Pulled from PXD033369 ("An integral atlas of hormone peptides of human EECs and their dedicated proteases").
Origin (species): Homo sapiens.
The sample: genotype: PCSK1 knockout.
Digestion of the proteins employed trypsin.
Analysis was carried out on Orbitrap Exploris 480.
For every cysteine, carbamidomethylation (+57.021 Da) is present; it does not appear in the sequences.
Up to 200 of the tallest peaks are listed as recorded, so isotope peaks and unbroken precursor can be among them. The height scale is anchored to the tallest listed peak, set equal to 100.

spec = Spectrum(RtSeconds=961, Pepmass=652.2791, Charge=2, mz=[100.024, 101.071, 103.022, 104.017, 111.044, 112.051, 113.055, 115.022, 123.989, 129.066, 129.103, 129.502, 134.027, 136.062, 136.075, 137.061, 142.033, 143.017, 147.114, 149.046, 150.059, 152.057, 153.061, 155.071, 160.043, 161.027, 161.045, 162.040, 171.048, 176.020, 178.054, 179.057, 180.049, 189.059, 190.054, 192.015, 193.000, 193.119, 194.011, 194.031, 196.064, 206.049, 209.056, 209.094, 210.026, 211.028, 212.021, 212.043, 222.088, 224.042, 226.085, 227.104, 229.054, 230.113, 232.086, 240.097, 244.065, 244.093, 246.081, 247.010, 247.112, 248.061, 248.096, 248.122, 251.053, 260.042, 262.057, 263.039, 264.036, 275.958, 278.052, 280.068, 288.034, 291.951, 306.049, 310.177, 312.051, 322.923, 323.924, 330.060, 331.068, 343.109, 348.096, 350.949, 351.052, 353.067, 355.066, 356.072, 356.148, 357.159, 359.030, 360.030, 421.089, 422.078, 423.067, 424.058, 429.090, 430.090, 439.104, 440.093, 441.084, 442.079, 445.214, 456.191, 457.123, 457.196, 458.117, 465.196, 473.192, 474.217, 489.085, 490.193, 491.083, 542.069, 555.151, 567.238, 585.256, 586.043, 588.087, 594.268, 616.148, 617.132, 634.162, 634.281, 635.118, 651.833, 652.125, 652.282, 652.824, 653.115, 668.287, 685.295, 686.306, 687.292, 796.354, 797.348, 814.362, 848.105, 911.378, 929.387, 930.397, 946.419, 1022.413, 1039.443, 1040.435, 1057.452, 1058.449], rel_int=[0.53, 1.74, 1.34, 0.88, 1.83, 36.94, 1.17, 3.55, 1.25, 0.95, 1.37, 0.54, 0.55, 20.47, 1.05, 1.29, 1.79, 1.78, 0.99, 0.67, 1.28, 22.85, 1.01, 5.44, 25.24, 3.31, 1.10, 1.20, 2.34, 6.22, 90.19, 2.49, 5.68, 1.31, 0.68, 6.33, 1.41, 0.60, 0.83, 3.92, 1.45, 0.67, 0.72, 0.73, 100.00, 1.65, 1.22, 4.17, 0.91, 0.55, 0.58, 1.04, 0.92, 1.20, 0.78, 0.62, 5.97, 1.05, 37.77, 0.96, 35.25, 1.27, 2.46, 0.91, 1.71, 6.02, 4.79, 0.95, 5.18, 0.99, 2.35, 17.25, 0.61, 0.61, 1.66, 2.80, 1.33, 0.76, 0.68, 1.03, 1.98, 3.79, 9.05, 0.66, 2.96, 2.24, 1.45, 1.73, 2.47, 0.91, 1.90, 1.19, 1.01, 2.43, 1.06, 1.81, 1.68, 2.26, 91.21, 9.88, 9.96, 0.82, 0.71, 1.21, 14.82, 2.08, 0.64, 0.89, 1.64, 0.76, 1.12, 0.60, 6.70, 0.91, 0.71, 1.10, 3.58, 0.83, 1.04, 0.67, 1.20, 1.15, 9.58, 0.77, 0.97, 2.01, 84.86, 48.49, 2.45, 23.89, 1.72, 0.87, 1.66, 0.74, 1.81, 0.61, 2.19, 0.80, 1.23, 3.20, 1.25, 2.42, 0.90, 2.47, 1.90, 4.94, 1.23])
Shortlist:
* PEETQTQDQPM, probability 0.90
Mods: none
Theoretical neutral mass: 1302.5398 Da
Mass error: +3.0 ppm
Matched intensity: 13%
Bond coverage: 9 of 10
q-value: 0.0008
Fragment annotation: 150.059: y(1) | 247.112: y(2) | 227.104: b(2) | 356.148: b(3) | 457.196: b(4) | 585.256: b(5) | 686.306: b(6) | 814.362: b(7) | 929.387: b(8) | 1057.452: b(9) | 357.159: y(3)-18 | 209.094: b(2)-18 | 567.238: b(5)-18 | 668.287: b(6)-18 | 796.354: b(7)-18 | 911.378: b(8)-18 | 1039.443: b(9)-18 | 652.282: precursor(2+) | 101.071: imm Q | 930.397: b(8) 13C | 1058.449: b(9) 13C